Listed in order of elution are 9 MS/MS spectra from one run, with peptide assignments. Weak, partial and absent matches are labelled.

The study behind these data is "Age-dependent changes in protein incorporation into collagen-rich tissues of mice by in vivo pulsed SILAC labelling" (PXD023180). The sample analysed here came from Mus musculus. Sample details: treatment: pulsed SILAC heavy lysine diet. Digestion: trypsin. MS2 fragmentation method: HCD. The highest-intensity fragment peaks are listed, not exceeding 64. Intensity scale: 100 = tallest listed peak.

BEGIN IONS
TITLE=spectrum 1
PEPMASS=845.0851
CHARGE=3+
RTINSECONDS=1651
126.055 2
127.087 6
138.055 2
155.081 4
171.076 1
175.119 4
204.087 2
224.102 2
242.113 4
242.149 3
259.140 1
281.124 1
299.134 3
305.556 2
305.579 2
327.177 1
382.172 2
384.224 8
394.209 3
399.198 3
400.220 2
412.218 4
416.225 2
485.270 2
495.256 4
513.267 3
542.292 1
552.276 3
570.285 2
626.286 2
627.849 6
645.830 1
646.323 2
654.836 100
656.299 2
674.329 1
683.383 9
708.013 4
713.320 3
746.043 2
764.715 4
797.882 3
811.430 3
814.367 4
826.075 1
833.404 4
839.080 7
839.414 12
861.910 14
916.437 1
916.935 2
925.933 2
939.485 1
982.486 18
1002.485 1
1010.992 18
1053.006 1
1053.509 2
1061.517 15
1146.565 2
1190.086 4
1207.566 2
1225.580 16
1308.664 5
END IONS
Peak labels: [(175.119, "y1 +R"), (416.225, "y4 +P(+15.99)GA"), (683.383, "y7 +PGL"), (982.486, "y10 +P(+15.99)GE"), (1308.664, "y13 +P(+15.99)GR"), (654.836, "y13^2"), (797.882, "y16^2 +NGD"), (833.404, "y17^2 +A"), (861.910, "y18^2 +G"), (1010.992, "y21^2 +GP(+15.99)K"), (1061.517, "y22^2 +T"), (1146.565, "y24^2 +GL"), (764.715, "y24^3"), (1190.086, "y25^2 +S"), (826.075, "y26^3 +P"), (155.081, "b2 +GP"), (242.113, "b3 +S"), (299.134, "b4 +G"), (412.218, "b5 +L"), (513.267, "b6 +T"), (570.285, "b7 +G"), (811.430, "b9 +P(+15.99)K"), (939.485, "b11 +GA"), (1225.580, "b14 +NGD"), (925.933, "b20^2"), (399.198, "y4-NH3"), (645.830, "y13-H2O^2"), (646.323, "y13-NH3^2"), (1002.485, "y21-NH3^2"), (1053.006, "y22-NH3^2"), (224.102, "b3-H2O"), (281.124, "b4-H2O"), (394.209, "b5-H2O"), (495.256, "b6-H2O"), (552.276, "b7-H2O"), (1207.566, "b14-H2O"), (916.935, "b20-H2O^2"), (127.087, "a2"), (384.224, "a5"), (485.270, "a6"), (542.292, "a7"), (839.080, "precursor-H2O^3"), (839.414, "precursor-NH3^3"), (171.076, "internal-GP(+15.99)"), (242.149, "internal-P(+15.99)K"), (327.177, "internal-P(+15.99)GR"), (400.220, "internal-TGP(+15.99)K"), (626.286, "internal-P(+15.99)GRP(+15.99)GE"), (1053.509, "y22-NH3^2 13C")]
Suggested sequence: GPSGLTGP(+15.99)KGANGDP(+15.99)GRP(+15.99)GEPGLP(+15.99)GAR
Estimated confidence: more likely than not

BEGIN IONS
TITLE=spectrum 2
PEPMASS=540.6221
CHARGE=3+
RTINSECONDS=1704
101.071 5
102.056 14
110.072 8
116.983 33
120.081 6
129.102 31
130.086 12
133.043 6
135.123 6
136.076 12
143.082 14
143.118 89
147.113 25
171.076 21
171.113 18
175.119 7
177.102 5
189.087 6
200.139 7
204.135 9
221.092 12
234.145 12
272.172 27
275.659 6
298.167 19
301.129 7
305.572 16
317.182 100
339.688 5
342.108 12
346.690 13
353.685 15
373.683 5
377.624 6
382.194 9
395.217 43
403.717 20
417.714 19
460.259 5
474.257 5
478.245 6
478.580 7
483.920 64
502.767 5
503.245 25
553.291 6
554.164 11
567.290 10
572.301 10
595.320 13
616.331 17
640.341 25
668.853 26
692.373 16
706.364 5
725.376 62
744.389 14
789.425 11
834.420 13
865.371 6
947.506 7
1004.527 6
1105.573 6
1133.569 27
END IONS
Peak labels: no ion series assigned
Suggested sequence: no reliable match

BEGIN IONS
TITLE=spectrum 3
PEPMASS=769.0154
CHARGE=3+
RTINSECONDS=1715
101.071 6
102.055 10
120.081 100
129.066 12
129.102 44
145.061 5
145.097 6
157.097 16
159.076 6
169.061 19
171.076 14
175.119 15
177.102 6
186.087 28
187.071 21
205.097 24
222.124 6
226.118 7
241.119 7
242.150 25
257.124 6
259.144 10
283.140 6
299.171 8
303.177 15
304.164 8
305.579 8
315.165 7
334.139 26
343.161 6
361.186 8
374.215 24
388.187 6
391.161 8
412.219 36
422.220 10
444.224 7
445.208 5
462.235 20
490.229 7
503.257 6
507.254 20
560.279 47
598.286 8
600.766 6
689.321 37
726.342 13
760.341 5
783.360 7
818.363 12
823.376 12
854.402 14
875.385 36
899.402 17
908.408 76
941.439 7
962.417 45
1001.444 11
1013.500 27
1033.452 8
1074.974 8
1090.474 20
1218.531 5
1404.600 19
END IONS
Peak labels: [(175.119, "y1 +R"), (303.177, "y3 +GA"), (374.215, "y4 +A"), (503.257, "y5 +E"), (560.279, "y6 +G"), (689.321, "y7 +E"), (818.363, "y8 +E"), (875.385, "y9 +G"), (962.417, "y10 +S"), (1033.452, "y11 +A"), (1090.474, "y12 +G"), (1218.531, "y13 +Q"), (1404.600, "y15 +GE"), (823.376, "y17^2 +P(+15.99)K"), (908.408, "y19^2 +P(+15.99)G"), (1001.444, "y21^2 +GE"), (1074.974, "y22^2 +F"), (157.097, "b2 +GV"), (304.164, "b3 +F"), (361.186, "b4 +G"), (490.229, "b5 +E"), (600.766, "y13-H2O^2"), (899.402, "y19-H2O^2"), (941.439, "b10-NH3"), (129.102, "a2"), (462.235, "a5"), (129.066, "internal-GA"), (145.061, "internal-SG"), (159.076, "internal-AS"), (169.061, "internal-GE-H2O"), (171.076, "internal-P(+15.99)G"), (177.102, "internal-FG-CO"), (186.087, "internal-QG"), (187.071, "internal-GE"), (205.097, "internal-FG"), (242.150, "internal-P(+15.99)K"), (257.124, "internal-QGA"), (299.171, "internal-GP(+15.99)K"), (315.165, "internal-KGE"), (334.139, "internal-FGE"), (412.219, "internal-P(+15.99)GP(+15.99)K"), (598.286, "internal-P(+15.99)GP(+15.99)KGE"), (101.071, "immonium Q"), (102.055, "immonium E"), (120.081, "immonium F")]
Suggested sequence: GVFGEP(+15.99)GP(+15.99)KGEQGASGEEGEAGAR
Estimated confidence: more likely than not

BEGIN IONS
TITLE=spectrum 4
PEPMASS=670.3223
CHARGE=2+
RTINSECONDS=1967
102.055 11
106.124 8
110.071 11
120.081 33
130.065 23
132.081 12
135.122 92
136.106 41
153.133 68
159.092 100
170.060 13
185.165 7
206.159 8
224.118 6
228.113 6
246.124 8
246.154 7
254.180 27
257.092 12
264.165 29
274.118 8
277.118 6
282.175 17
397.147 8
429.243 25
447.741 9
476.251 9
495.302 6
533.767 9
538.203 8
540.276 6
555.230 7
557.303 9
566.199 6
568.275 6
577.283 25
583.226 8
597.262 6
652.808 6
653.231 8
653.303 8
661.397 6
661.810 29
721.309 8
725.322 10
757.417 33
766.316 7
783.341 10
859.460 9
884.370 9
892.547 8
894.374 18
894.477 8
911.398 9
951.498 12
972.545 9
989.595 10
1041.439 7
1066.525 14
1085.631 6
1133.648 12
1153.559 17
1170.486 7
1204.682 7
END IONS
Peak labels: [(153.133, "y1 +K(+6.02)"), (282.175, "y2 +E"), (429.243, "y3 +F"), (557.303, "y4 +Q"), (757.417, "y6 +SL"), (894.477, "y7 +H"), (447.741, "y7^2"), (951.498, "y8 +G"), (476.251, "y8^2"), (1066.525, "y9 +D"), (533.767, "y9^2"), (1153.559, "y10 +S"), (577.283, "y10^2"), (274.118, "b2 +WS"), (583.226, "b5 +DGH"), (783.341, "b7 +SL"), (911.398, "b8 +Q"), (135.122, "y1-H2O"), (136.106, "y1-NH3"), (264.165, "y2-H2O"), (540.276, "y4-NH3"), (568.275, "y10-H2O^2"), (894.374, "b8-NH3"), (1041.439, "b9-NH3"), (1170.486, "b10-NH3"), (246.124, "a2"), (555.230, "a5"), (661.810, "precursor-NH3^2"), (277.118, "internal-FE"), (397.147, "internal-SDGH"), (102.055, "immonium E"), (110.071, "immonium H"), (120.081, "immonium F"), (159.092, "immonium W")]
Suggested sequence: WSDGHSLQFEK(+6.02)
Estimated confidence: almost certain
PTMs: a heavy SILAC label on K11 | Molecular formula: C54[13C]6H84N16O19

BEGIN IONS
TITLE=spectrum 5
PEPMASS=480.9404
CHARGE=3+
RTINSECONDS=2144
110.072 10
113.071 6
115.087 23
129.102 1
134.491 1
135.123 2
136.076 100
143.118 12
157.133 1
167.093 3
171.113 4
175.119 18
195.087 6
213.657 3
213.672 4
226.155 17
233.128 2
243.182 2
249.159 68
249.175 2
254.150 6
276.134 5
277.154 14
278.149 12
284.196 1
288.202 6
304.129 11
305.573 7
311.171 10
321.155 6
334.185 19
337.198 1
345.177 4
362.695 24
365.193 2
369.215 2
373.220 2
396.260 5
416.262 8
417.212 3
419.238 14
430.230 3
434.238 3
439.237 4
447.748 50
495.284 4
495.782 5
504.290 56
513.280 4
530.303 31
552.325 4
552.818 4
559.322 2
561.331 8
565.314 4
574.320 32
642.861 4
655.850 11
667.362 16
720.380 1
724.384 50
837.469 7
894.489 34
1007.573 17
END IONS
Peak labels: [(175.119, "y1 +R"), (288.202, "y2 +I"), (416.262, "y3 +Q"), (530.303, "y4 +N"), (667.362, "y5 +H"), (334.185, "y5^2"), (724.384, "y6 +G"), (362.695, "y6^2"), (837.469, "y7 +L"), (419.238, "y7^2"), (894.489, "y8 +G"), (447.748, "y8^2"), (1007.573, "y9 +L"), (504.290, "y9^2"), (277.154, "b2 +LY"), (434.238, "b3 +R(+0.98)"), (513.280, "b9^2"), (439.237, "y8-NH3^2"), (495.782, "y9-NH3^2"), (574.320, "y10-NH3^2"), (655.850, "y11-NH3^2"), (417.212, "b3-NH3"), (249.159, "a2"), (143.118, "internal-LG-CO"), (167.093, "internal-GH-CO"), (171.113, "internal-LG"), (195.087, "internal-GH"), (284.196, "internal-LGL"), (321.155, "internal-YR(+0.98)"), (365.193, "internal-GLGH"), (110.072, "immonium H"), (136.076, "immonium Y")]
Suggested sequence: LYR(+0.98)LGLGHNQIR
Estimated confidence: less likely

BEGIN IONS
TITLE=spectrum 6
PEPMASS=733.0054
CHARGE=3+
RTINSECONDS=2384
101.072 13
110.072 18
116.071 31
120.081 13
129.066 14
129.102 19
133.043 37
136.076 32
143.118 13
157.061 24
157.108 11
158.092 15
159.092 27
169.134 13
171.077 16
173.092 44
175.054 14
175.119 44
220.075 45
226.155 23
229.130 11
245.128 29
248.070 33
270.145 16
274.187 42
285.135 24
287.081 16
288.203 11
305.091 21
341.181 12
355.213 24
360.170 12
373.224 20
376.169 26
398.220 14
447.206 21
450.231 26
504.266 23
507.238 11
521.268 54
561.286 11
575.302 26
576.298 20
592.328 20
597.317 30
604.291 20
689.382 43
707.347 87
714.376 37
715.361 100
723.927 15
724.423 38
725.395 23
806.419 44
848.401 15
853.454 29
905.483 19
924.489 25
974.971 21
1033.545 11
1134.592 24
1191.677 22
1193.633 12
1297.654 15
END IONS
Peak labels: [(175.119, "y1 +R"), (450.231, "y4 +TSS"), (521.268, "y5 +A"), (707.347, "y6 +W"), (806.419, "y7 +V"), (905.483, "y8 +V"), (1033.545, "y9 +Q"), (1134.592, "y10 +T"), (1297.654, "y11 +Y"), (848.401, "y14^2 +C(+57.02)TH"), (974.971, "y17^2 +GPV"), (248.070, "b2 +C(+57.02)S"), (305.091, "b3 +G"), (157.108, "y1-H2O"), (158.092, "y1-NH3"), (287.081, "b3-H2O"), (133.043, "a1"), (220.075, "a2"), (341.181, "internal-SGPV"), (101.072, "immonium Q"), (110.072, "immonium H"), (136.076, "immonium Y"), (159.092, "immonium W")]
Suggested sequence: C(+57.02)SGPVC(+57.02)THYTQVVWATSSR with an M+1 precursor
Estimated confidence: almost certain
PTMs: carbamidomethylation on C1 and carbamidomethylation on C6 | Molecular formula: C93H142N28O30S2

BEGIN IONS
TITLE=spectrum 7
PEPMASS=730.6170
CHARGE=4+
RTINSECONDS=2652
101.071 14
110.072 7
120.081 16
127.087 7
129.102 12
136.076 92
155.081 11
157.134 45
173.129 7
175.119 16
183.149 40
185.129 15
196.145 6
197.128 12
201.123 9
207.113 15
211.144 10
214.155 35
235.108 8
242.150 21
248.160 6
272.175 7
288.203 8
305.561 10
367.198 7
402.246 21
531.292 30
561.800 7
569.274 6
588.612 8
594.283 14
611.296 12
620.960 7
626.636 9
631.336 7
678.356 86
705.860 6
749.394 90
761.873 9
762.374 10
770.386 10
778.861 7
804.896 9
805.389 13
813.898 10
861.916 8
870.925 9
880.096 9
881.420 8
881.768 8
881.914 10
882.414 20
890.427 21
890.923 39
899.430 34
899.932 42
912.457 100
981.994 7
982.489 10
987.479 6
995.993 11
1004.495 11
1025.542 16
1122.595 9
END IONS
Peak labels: [(175.119, "y1 +R"), (288.203, "y2 +L"), (402.246, "y3 +N"), (531.292, "y4 +E"), (678.356, "y5 +F"), (749.394, "y6 +A"), (912.457, "y7 +Y"), (1025.542, "y8 +I"), (1122.595, "y9 +P"), (561.800, "y9^2"), (242.150, "b2 +QI"), (705.860, "b13^2"), (770.386, "b14^2 +E"), (813.898, "b15^2 +S"), (870.925, "b16^2 +N"), (899.430, "b17^2 +G"), (1004.495, "b19^2 +PI"), (761.873, "b14-NH3^2"), (804.896, "b15-H2O^2"), (805.389, "b15-NH3^2"), (861.916, "b16-H2O^2"), (890.427, "b17-H2O^2"), (890.923, "b17-NH3^2"), (995.993, "b19-NH3^2"), (101.071, "a1"), (214.155, "a2"), (127.087, "internal-GP-CO"), (155.081, "internal-GP"), (173.129, "internal-IS-CO"), (183.149, "internal-PI-CO"), (201.123, "internal-IS"), (207.113, "internal-YA-CO"), (211.144, "internal-PI"), (235.108, "internal-YA"), (120.081, "immonium F"), (136.076, "immonium Y"), (762.374, "b14-NH3^2 13C"), (899.932, "b17^2 13C")]
Suggested sequence: QISMAKPRPNSAEESNGPIYAFENLR
Estimated confidence: almost certain
PTMs: none | Molecular formula: C126H199N37O41S

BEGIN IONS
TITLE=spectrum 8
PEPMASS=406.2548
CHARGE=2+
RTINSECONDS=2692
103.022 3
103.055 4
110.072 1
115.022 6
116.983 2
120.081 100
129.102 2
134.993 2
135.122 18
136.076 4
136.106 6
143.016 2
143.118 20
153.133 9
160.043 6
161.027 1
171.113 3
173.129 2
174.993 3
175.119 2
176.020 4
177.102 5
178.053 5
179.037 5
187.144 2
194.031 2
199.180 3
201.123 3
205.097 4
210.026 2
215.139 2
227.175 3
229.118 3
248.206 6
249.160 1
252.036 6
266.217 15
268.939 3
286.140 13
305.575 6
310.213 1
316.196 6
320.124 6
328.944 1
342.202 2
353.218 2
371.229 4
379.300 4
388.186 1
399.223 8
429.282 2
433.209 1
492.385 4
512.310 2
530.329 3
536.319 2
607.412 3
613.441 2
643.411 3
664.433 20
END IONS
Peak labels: [(153.133, "y1 +K(+6.02)"), (266.217, "y2 +L"), (379.300, "y3 +I"), (492.385, "y4 +L"), (607.412, "y5 +D"), (664.433, "y6 +G"), (205.097, "b2 +FG"), (320.124, "b3 +D"), (433.209, "b4 +L"), (135.122, "y1-H2O"), (136.106, "y1-NH3"), (248.206, "y2-H2O"), (177.102, "a2"), (199.180, "internal-LI-CO"), (201.123, "internal-DL-CO"), (227.175, "internal-LI"), (229.118, "internal-DL"), (286.140, "internal-GDL"), (342.202, "internal-DLI"), (399.223, "internal-GDLI"), (120.081, "immonium F")]
Suggested sequence: FGDLILK(+6.02)
Estimated confidence: about even
Alternatives: FGDLLLK(+6.02), about even

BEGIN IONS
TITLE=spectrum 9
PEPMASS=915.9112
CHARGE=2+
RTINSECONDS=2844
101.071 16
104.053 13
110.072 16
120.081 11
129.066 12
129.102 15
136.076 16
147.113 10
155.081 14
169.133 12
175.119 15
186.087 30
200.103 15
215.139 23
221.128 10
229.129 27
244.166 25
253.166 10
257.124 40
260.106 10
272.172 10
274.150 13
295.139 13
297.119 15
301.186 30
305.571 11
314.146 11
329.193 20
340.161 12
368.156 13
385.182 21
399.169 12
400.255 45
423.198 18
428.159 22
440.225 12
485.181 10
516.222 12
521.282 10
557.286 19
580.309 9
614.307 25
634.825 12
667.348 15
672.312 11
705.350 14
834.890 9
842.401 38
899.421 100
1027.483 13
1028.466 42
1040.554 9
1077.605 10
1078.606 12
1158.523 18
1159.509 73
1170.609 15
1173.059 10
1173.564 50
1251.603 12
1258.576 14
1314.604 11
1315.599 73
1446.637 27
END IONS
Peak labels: [(175.119, "y1 +R"), (272.172, "y2 +P"), (329.193, "y3 +G"), (557.286, "y5 +PM"), (614.307, "y6 +G"), (842.401, "y8 +PM"), (899.421, "y9 +G"), (1028.466, "y10 +Q(+0.98)"), (1159.509, "y11 +M"), (1258.576, "y12 +V"), (1315.599, "y13 +G"), (1446.637, "y14 +M"), (129.066, "b2 +AG"), (186.087, "b3 +G"), (257.124, "b4 +A"), (385.182, "b5 +Q"), (516.222, "b6 +M"), (672.312, "b8 +GV"), (368.156, "b5-NH3"), (101.071, "a2"), (229.129, "a4"), (155.081, "internal-GP"), (200.103, "internal-AQ"), (260.106, "internal-QM"), (314.146, "internal-GGAQ"), (104.053, "immonium M")]
Suggested sequence: AGGAQMGVMQ(+0.98)GPMGPMGPR
Estimated confidence: almost certain
PTMs: deamidation on Q10 | Molecular formula: C74H123N23O23S4